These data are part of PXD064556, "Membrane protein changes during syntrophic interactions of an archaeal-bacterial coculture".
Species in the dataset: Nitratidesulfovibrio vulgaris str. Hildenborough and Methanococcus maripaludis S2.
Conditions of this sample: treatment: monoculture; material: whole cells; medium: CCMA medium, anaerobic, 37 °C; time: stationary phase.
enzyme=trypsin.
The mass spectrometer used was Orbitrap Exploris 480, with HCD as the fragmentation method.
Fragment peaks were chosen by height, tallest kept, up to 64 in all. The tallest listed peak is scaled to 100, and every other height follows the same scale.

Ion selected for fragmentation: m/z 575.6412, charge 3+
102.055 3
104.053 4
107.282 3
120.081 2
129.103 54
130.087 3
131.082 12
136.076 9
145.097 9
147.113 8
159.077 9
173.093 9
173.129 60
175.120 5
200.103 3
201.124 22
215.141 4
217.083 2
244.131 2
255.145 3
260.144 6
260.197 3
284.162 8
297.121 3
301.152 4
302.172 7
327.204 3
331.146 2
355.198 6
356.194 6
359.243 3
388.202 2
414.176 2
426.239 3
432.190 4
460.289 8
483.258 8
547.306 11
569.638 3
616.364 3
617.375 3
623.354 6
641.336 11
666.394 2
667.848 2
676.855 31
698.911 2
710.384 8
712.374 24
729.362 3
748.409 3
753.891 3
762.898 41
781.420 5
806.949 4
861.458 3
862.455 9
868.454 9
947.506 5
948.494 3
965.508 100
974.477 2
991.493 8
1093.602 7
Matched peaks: 965.508 y9, 173.129 a2, 762.898 y15²⁺, 676.855 y13²⁺, 712.374 y14²⁺, 201.124 b2, 131.082 SA-CO internal, 547.306 y10²⁺, 641.336 y12²⁺, 159.077 SA internal, 868.454 y8, 136.076 Y immonium, 173.093 TA internal, 145.097 TA-CO internal, 460.289 y4, 710.384 y6, 284.162 b3-H2O, 483.258 y9²⁺, 302.172 b3, 1093.602 y10, 355.198 b4-H2O, 260.144 MK internal, 623.354 y5, 781.420 y7, 175.120 y1, 947.506 y9-H2O, 301.152 TAAG internal, 104.053 M immonium, 215.141 LT internal, 753.891 y15-H2O²⁺, 200.103 AAG internal, 426.239 b5-H2O, 359.243 y3, 569.638 p-H2O³⁺, 667.848 y13-H2O²⁺, 388.202 AGMK internal, 331.146 AAGM internal, 244.131 TAA internal
Putative peptide: SLTAAGMKPSASYTLAR
Match probability: 99%
Alternatives: nothing close
PTMs: none; Molecular formula: C74H125N21O24S; Precursor error: +5.2 ppm; Explained intensity: 77%; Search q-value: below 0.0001; Protein: 2-phosphoglycerate kinase (pgk2, Q6LXC1); Residues: 28-44; Species: Methanococcus maripaludis; Observed mass: 1723.902 Da